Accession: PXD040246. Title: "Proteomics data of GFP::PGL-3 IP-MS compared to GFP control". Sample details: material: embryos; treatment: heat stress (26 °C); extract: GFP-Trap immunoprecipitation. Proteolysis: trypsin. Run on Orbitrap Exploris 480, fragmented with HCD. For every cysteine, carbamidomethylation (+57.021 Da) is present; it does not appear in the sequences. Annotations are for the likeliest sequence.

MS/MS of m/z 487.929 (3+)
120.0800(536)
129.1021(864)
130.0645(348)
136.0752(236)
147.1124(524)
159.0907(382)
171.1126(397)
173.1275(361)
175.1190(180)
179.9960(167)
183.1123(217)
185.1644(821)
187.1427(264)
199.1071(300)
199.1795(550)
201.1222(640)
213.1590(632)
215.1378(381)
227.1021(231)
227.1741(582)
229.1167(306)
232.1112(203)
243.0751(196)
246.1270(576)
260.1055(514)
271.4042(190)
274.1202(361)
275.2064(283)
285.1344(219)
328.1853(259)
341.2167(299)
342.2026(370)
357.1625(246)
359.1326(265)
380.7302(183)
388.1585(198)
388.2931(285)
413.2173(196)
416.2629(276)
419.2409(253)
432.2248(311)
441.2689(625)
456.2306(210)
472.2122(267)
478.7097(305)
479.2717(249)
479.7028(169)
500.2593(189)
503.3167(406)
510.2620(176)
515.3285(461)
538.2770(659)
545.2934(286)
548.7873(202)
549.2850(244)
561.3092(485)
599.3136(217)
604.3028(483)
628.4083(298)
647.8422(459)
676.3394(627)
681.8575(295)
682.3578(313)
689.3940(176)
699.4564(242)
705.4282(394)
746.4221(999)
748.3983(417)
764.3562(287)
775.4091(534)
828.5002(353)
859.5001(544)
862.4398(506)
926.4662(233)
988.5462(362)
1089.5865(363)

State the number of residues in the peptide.
The peptide is 12 residues long.

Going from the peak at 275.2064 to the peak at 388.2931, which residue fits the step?
Observed 113.0867, residue mass 113.0841, matched to leucine or isoleucine (L/I).

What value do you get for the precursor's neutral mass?
By the relation M = (m/z − 1.00728) × 3, M is 1460.765 Da.

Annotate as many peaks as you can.
147.1124 → y1 +K
275.2064 → y2 +K
388.2931 → y3 +L
503.3167 → y4 +D
689.3940 → y5 +W
746.4221 → y6 +G
859.5001 → y7 +L
988.5462 → y8 +E
1089.5865 → y9 +T
545.2934 → y9^2+
681.8575 → y11^2+ +CL
260.1055 → b2 +VC
129.1021 → y1-18
456.2306 → b4-18
232.1112 → a2
359.1326 → internal GWD
159.0907 → imm W
682.3578 → y11^2+ M+1

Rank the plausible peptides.
VCLTELGWDLKK
Match probability: 99%

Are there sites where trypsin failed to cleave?
Yes, 1: after K11.

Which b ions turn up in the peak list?
b2.

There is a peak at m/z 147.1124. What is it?
Peak at m/z 147.1124, assigned y1: the last residue (K), charge 1+.

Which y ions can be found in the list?
y1, y2, y3, y4, y5, y6, y7, y8, y9 and y11.